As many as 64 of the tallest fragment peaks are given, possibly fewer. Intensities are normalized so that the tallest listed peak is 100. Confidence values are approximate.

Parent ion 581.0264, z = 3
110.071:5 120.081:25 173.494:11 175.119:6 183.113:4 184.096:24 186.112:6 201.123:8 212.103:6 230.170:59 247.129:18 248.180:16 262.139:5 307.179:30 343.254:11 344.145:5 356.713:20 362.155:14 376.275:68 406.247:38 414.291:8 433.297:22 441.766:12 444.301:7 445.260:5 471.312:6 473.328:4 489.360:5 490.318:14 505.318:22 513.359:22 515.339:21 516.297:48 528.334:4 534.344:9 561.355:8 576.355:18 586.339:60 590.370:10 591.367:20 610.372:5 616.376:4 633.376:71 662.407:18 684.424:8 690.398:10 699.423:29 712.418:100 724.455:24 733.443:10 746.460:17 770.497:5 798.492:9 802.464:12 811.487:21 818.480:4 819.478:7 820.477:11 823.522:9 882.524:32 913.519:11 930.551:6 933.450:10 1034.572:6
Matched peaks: 230.170 is intact tag | 376.275 is y(1) | 445.260 is b(3) | 505.318 is y(2) | 516.297 is b(4) | 576.355 is y(3) | 633.376 is y(4) | 684.424 is a(6) | 712.418 is b(6) | 746.460 is y(5) | 811.487 is b(7) | 882.524 is b(8)
Assignment: [TMT6plex]-GASAPVVALLGAEK[TMT6plex] (confidence 99%)
Modified residues: a TMT 6/10/11-plex tag on the N-terminus and a TMT 6/10/11-plex tag on K14
Calculated mass: 1740.0551 Da
Mass error: +1.3 ppm
Matched intensity: 41%
Backbone bonds with an ion: 10 of 13
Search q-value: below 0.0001
From protein: Synaptopodin-2 (SYNPO2, A0A4X1V8J5)
Protein positions: 206-219
Species: Sus scrofa
Stretches of unproven order: G1-S3, P5-V6

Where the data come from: The material is from Sus scrofa domesticus. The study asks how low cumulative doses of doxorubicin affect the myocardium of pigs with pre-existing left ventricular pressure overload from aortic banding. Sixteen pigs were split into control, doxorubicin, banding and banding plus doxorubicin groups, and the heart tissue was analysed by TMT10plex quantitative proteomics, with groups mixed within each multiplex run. Protease for the digest: trypsin. Recorded with HCD fragmentation (instrument: Orbitrap Fusion).